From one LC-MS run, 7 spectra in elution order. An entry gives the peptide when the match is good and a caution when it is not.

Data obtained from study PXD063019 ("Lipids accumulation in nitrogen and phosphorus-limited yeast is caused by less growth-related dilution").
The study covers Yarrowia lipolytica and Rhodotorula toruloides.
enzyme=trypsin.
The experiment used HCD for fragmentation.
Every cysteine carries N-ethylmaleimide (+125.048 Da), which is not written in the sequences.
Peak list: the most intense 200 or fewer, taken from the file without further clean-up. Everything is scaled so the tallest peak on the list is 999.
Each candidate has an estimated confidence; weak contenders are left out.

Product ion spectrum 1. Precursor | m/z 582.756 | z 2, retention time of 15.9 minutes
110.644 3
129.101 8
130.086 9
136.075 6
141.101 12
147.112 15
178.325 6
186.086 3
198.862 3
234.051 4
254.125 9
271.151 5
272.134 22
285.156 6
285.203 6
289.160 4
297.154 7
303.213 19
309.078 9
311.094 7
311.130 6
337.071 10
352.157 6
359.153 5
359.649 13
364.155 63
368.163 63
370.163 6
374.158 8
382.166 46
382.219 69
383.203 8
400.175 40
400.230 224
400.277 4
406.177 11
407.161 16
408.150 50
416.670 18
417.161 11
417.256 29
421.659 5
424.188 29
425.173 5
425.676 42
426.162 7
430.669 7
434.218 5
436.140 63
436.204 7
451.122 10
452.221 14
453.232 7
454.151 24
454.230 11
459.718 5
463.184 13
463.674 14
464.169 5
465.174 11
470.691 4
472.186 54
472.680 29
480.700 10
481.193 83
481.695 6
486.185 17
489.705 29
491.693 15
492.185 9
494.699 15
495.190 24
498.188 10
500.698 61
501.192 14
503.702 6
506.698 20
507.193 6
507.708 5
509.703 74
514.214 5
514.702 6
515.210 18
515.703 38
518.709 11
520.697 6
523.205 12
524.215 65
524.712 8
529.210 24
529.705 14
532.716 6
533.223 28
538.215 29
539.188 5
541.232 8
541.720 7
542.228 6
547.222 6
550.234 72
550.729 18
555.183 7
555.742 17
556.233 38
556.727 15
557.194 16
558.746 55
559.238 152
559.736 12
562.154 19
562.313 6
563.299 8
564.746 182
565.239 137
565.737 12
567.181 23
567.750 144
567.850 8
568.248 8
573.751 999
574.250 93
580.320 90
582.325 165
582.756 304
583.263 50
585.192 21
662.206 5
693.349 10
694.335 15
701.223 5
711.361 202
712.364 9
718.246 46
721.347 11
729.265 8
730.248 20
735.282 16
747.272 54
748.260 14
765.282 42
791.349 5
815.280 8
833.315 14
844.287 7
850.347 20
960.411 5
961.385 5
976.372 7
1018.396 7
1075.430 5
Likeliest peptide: VSQDMYNRK with an aluminium ion in place of three protons (+23.958 Da); the site is not settled
Est. probability: 90%
Fragment assignments: y1-18 = 129.101, y1-17 = 130.086, imm. Y = 136.075, y1 = 147.112, NR internal = 271.151, y2-18 = 285.203, b3-18 = 297.154, y2 = 303.213, y3-17 = 400.230, y6-18^2+ = 416.670, y6-17^2+ = 417.161, y3 = 417.256, y6^2+ = 425.676, b4-18 = 436.140, b4 = 454.151, y7-18^2+ = 480.700, y7-17^2+ = 481.193, y7-17^2+ 13C = 481.695, y7^2+ = 489.705, b8-18^2+ = 500.698, b8-17^2+ = 501.192, b8^2+ = 509.703, y8-18^2+ = 524.215, y8-18^2+ 13C = 524.712, y8^2+ = 533.223, a5 = 557.194, QD[Cation:Al]MY internal = 562.154, y4-18 = 562.313, y4-17 = 563.299, b5-18 = 567.181, precursor-18^2+ = 573.751, precursor-18^2+ 13C = 574.250, y4 = 580.320, precursor^2+ = 582.756, precursor^2+ 13C = 583.263, b5 = 585.192, y5-17 = 694.335, y5 = 711.361, y5 13C = 712.364, b6-18 = 730.248, b6 = 748.260, y6-17 = 833.315, b7-18 = 844.287, y6 = 850.347, y7-17 = 961.385, b8 = 1018.396

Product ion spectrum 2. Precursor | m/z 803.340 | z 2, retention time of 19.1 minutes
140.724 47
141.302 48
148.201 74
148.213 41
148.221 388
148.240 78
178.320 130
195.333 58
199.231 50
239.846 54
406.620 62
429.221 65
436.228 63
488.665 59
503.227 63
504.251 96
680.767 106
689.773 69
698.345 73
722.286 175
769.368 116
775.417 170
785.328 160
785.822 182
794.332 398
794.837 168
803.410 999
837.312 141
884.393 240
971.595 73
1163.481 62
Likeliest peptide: QVHADFDAGHGSANR, carrying an aluminium ion in place of three protons (+23.958 Da) at an undetermined site
Est. probability: 40%
Fragment assignments: y4-18 = 429.221, b4 = 436.228, y5 = 504.251, y13-18^2+ = 680.767, y13^2+ = 689.773, b6 = 722.286, y8 = 769.368, precursor-18^2+ = 794.332, precursor-18^2+ 13C = 794.837, b7 = 837.312, y9 = 884.393

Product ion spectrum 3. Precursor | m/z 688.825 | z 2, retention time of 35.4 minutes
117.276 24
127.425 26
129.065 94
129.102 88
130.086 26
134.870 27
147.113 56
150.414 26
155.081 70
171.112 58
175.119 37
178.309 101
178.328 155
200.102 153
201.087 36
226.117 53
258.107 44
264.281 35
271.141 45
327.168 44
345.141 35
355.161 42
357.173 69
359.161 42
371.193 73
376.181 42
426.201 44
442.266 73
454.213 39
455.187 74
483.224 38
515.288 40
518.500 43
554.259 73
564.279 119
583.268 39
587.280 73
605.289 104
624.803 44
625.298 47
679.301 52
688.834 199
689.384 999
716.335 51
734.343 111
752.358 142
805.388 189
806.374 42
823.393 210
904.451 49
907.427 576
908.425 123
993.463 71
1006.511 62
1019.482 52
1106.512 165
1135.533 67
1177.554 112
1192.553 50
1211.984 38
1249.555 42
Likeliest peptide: GAAASDVAFGT[Dehydrated]ANDK
Est. probability: 45%
Other possibilities: GAAASD[Dehydrated]VAFGTANDK, 25%
These differ only in where the modification sits.
Fragment assignments, assuming the first: b2 = 129.065, y1-18 = 129.102, y1-17 = 130.086, y1 = 147.113, b3 = 200.102, b4 = 271.141, AASD internal = 345.141, y3-17 = 359.161, y3 = 376.181, b6-18 = 455.187, b7-18 = 554.259, y6 = 587.280, y13^2+ = 624.803, b8-18 = 625.298, y7-18 = 716.335, y7 = 734.343, y8 = 805.388, y9 = 904.451, y10 = 1019.482, y11 = 1106.512, y12 = 1177.554

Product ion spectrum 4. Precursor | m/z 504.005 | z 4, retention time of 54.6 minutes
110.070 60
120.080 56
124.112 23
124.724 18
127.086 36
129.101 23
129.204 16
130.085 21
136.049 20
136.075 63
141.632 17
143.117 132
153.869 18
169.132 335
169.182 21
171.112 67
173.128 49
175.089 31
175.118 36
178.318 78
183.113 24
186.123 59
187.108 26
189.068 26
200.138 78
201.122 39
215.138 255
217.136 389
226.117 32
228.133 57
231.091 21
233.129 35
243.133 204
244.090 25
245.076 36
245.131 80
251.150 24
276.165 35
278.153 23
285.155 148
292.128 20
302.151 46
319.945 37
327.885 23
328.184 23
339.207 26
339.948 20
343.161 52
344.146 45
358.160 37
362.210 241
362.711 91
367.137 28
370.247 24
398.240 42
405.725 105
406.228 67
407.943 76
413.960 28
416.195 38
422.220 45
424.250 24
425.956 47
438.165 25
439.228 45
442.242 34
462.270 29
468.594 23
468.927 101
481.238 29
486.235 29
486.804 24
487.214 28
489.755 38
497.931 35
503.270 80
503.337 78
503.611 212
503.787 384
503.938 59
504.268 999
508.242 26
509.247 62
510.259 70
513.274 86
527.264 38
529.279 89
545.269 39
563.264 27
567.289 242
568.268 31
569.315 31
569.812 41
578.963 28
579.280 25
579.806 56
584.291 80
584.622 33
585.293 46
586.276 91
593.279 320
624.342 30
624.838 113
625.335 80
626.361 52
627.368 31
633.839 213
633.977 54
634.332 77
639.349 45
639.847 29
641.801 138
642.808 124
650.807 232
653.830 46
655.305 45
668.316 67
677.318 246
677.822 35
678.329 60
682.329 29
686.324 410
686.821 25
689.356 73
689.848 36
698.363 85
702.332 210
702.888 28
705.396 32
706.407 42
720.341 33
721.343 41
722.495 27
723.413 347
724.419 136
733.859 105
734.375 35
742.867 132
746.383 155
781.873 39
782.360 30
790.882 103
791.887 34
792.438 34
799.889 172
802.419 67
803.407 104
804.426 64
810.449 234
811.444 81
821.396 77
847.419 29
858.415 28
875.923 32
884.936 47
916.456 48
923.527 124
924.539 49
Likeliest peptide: IMGLNLADGGHLTH[Oxidation]GAYTR
Est. probability: 90%
Chemical formula: C86H137N27O27S | From protein: glycine hydroxymethyltransferase (FGENESH: predicted gene_10.321, A0A0K3CKY5) | Protein's organism: Rhodotorula toruloides | Order taken from the database: D8-L12
Fragment assignments: imm. H = 110.070, imm. Y = 136.075, y1 = 175.118, a2 = 217.136, ADG internal = 244.090, b2 = 245.131, y2 = 276.165, GLN internal = 285.155, GAY internal = 292.128, b3 = 302.151, DGGH internal = 367.137, GLNL internal = 398.240, MGLN internal = 416.195, y3 = 439.228, y4 = 510.259, y9-18^2+ = 527.264, b5 = 529.279, y5 = 567.289, y11-18^2+ = 584.291, b6-18 = 624.342, y18^3+ = 633.977, y12-18^2+ = 641.801, y12^2+ = 650.807, y13-18^2+ = 677.318, y13-18^2+ 13C = 677.822, y13^2+ = 686.324, y13^2+ 13C = 686.821, y6-18 = 702.332, y6 = 720.341, y14-18^2+ = 733.859, y14^2+ = 742.867, y15-18^2+ = 790.882, y15^2+ = 799.889, y7 = 821.396, y16-18^2+ = 847.419, y17-18^2+ = 875.923, y17^2+ = 884.936, y8-18 = 916.456

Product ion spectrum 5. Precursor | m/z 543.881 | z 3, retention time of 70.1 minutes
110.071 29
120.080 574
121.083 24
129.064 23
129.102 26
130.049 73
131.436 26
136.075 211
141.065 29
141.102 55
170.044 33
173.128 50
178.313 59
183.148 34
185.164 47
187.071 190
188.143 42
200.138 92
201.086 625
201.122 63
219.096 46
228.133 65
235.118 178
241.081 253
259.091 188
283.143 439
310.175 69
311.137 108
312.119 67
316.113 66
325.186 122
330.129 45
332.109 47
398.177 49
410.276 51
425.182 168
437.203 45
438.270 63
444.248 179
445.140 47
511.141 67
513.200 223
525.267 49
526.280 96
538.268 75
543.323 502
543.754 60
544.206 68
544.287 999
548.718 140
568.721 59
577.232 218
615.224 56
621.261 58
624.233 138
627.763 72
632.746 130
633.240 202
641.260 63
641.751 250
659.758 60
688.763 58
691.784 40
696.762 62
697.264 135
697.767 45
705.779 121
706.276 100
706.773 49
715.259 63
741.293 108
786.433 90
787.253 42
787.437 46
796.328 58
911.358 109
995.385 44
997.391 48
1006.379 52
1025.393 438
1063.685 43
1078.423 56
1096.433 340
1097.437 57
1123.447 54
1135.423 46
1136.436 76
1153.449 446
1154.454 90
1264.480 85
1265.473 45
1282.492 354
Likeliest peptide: FYNLSFDNAGEEEA and an aluminium ion in place of three protons (+23.958 Da), position not fixed by the fragments
Est. probability: 90%
From protein: 60S ribosomal protein l22 (FGENESH: predicted gene_7.402, A0A0K3CLS2) | Protein's organism: Rhodotorula toruloides
Fragment assignments: imm. F = 120.080, imm. F 13C = 121.083, imm. Y = 136.075, LS-28 internal = 173.128, GE internal = 187.071, NL-28 internal = 200.138, y2-18 = 201.086, LS internal = 201.122, y2 = 219.096, NL internal = 228.133, EE-18 internal = 241.081, EE internal = 259.091, a2 = 283.143, b2 = 311.137, GEE internal = 316.113, y3-18 = 330.129, b3 = 425.182, b4 = 538.268, b7 = 911.358, b8 = 1025.393, b9-18 = 1078.423, b9 = 1096.433, b9 13C = 1097.437, b10-18 = 1135.423, b10-17 = 1136.436, b10 = 1153.449, b10 13C = 1154.454, b11-18 = 1264.480, b11-18 13C = 1265.473, b11 = 1282.492

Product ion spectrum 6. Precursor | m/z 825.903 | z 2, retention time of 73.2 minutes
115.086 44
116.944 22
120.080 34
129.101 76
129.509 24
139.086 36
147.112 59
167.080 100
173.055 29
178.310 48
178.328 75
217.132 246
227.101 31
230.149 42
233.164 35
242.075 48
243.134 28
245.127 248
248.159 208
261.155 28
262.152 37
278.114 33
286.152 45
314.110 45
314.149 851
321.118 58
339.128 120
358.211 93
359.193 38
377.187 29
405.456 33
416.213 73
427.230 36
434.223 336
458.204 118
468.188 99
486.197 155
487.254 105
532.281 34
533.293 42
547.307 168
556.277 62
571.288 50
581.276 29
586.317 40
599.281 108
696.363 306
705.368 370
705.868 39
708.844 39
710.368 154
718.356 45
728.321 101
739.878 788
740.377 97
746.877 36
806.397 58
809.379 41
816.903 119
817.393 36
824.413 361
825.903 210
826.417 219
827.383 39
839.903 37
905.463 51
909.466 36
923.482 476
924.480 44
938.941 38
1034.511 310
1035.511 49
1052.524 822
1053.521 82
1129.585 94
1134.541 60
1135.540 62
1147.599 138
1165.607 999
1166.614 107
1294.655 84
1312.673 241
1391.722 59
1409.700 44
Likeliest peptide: DGS[Dehydrated]PFIEVNYLGETK
Est. probability: 85%
Chemical formula: C75H111N17O25 | Order taken from the database: D1-G2, V8-N9, G12-E13
Fragment assignments: imm. F = 120.080, y1-18 = 129.101, S[Dehydrated]P-28 internal = 139.086, y1 = 147.112, S[Dehydrated]P internal = 167.080, b2 = 173.055, PF-28 internal = 217.132, y2-18 = 230.149, b3 = 242.075, IE internal = 243.134, PF internal = 245.127, y2 = 248.159, NY internal = 278.114, S[Dehydrated]PF internal = 314.149, b4-18 = 321.118, b4 = 339.128, PFI internal = 358.211, y3-18 = 359.193, y4-18 = 416.213, S[Dehydrated]PFI internal = 427.230, y4 = 434.223, a5 = 458.204, b5-18 = 468.188, b5 = 486.197, PFIE internal = 487.254, y5 = 547.307, a6 = 571.288, b6-18 = 581.276, b6 = 599.281, y12-18^2+ = 696.363, y12^2+ = 705.368, y12^2+ 13C = 705.868, y6 = 710.368, b7 = 728.321, y13^2+ = 739.878, y13^2+ 13C = 740.377, y7-18 = 806.397, b8-18 = 809.379, precursor-18^2+ = 816.903, precursor-17^2+ = 817.393, precursor^2+ = 825.903, y8-18 = 905.463, y8 = 923.482, y8 13C = 924.480, y9-18 = 1034.511, y9-18 13C = 1035.511, y9 = 1052.524, y9 13C = 1053.521, y10-18 = 1147.599, y10 = 1165.607, y10 13C = 1166.614, y11-18 = 1294.655, y11 = 1312.673, y12-18 = 1391.722

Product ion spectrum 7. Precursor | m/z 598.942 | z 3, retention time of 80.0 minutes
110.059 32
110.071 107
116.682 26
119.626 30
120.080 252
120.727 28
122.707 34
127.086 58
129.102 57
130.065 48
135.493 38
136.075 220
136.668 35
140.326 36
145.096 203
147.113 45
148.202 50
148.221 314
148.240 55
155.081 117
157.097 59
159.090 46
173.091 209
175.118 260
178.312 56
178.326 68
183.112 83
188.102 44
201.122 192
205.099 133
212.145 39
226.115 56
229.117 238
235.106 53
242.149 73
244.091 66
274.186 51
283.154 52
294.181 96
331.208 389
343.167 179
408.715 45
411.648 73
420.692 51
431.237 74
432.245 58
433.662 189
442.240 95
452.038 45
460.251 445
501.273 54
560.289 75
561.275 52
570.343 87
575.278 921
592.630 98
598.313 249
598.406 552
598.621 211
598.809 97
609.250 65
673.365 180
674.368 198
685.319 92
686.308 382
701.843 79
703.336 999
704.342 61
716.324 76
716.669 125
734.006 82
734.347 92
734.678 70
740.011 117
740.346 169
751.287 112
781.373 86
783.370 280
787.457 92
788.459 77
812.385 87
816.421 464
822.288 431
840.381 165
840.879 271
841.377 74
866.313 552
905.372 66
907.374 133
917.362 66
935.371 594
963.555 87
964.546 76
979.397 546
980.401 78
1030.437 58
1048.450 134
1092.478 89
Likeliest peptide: IDYSTFDILQDEGVR + an aluminium ion in place of three protons (+23.958 Da) (site open)
Est. probability: 90%
Fragment assignments: imm. F = 120.080, GV-28 internal = 129.102, imm. Y = 136.075, GV internal = 157.097, y1 = 175.118, a2 = 201.122, b2 = 229.117, LQ internal = 242.149, QD internal = 244.091, y2 = 274.186, y3 = 331.208, y6-18^2+ = 343.167, y7^2+ = 408.715, y4-18 = 442.240, y4 = 460.251, y5 = 575.278, y6-18 = 685.319, y6-17 = 686.308, y6 = 703.336, y6 13C = 704.342, y7 = 816.421, b7 = 866.313, b8 = 979.397, b8 13C = 980.401, b9 = 1092.478